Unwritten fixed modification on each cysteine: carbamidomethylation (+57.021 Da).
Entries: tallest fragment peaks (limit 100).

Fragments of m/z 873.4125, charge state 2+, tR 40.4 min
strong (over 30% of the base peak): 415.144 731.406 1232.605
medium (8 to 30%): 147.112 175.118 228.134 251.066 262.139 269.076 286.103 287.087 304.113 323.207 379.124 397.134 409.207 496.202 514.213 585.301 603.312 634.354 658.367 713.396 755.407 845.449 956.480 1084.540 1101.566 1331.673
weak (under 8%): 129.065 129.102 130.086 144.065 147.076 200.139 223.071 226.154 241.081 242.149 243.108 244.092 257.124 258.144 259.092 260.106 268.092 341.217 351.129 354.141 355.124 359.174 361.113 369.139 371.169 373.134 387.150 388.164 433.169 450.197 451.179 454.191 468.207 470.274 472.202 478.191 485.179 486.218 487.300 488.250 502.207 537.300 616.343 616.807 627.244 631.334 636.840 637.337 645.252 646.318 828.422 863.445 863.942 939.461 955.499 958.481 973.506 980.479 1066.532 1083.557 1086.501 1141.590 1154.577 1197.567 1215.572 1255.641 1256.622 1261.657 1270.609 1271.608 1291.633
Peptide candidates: {"[+42.0106]-EDQVMQQNPPKFDK": "very high, 99%"}
Calculated monoisotopic mass: 1744.8090 Da; Backbone bonds with an ion: 12 of 13; Source protein: Myosin-7 (MYH7, P12883); Species: Homo sapiens; Measured neutral mass: 1744.810 Da; Stretches of unproven order: E1-D2
What each peak is: 129.10 (y1-H2O), 130.09 (y1-NH3), 144.07 (a1), 147.11 (y1), 200.14 (internal QV-CO), 226.15 (internal PK), 228.13 (internal QV), 243.11 (internal QN), 244.09 (internal DQ), 257.12 (internal QQ), 259.09 (a2), 260.11 (internal MQ), 262.14 (y2), 269.08 (b2-H2O), 287.09 (b2), 323.21 (internal PPK), 359.17 (internal QVM), 371.17 (internal QQN), 387.15 (a3), 388.16 (internal MQQ), 397.13 (b3-H2O), 409.21 (y3), 415.14 (b3), 470.27 (internal PPKF), 486.22 (a4), 488.25 (internal PKFD), 496.20 (b4-H2O), 502.21 (internal MQQN), 514.21 (b4), 537.30 (y4), 585.30 (internal PPKFD), 616.34 (y5-H2O), 616.81 (y10^2), 627.24 (b5-H2O), 634.35 (y5), 645.25 (b5), 713.40 (y6-H2O), 731.41 (y6), 828.42 (y7-NH3), 845.45 (y7), 955.50 (y8-H2O), 956.48 (y8-NH3), 973.51 (y8), 1083.56 (y9-H2O), 1084.54 (y9-NH3), 1101.57 (y9), 1215.57 (y10-NH3), 1232.61 (y10), 1331.67 (y11)

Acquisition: The specimen is from Homo sapiens. Sample details: clinical group: histologically normal; time: adult; material: heart; extract: SDS-PAGE gel protein fractionation; method: gel fractionation, LTQ Orbitrap Elite; fraction: 05. Proteolytic enzyme: trypsin. MS/MS fragmentation: HCD.